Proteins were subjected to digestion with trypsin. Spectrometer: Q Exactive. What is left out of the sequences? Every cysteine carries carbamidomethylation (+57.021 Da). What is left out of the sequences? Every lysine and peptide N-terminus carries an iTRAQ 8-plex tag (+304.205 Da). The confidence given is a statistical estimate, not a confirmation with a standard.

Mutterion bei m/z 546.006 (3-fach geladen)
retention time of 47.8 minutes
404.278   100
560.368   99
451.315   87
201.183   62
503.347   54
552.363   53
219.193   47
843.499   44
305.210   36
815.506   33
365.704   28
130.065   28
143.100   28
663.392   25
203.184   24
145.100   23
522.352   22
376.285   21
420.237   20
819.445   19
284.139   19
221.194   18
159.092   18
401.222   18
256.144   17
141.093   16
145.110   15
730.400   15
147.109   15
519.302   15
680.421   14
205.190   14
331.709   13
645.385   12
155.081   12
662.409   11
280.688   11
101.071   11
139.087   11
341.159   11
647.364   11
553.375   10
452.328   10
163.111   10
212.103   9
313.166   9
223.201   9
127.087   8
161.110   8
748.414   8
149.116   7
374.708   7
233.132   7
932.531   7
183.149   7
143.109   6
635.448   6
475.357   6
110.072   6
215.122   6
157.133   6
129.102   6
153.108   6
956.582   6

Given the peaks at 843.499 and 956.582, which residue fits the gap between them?
Here the gap is 113.083, a match for leucine or isoleucine (L/I) with its residue mass of 113.084.

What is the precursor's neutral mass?
1634.996 Da, calculated as (m/z − 1.00728) × 3.

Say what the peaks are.
451.315 = y1, 552.363 = y2, 680.421 = y3, 404.278 = b1, 503.347 = b2, 560.368 = b3, 843.499 = b5, 956.582 = b6, 662.409 = y3-18, 663.392 = y3-17, 331.709 = y3-18^2, 376.285 = a1, 475.357 = a2, 815.506 = a5, 127.087 = internal GP-28, 155.081 = internal GP, 256.144 = internal PW-28, 284.139 = internal PW, 341.159 = internal GPW, 101.071 = Q immonium, 159.092 = W immonium, 305.210 = cleaved tag

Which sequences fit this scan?
1) VVGPWIQTK (prob. 99%)

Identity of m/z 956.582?
mz=956.582; ion=b6; description=the first 6 residues (VVGPWI), charge 1+

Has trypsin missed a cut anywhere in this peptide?
There are none.

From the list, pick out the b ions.
b1, b2, b3, b5 and b6.

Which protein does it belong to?
Alpha-actinin-4 (ACTN4, O43707), residues 660 to 668.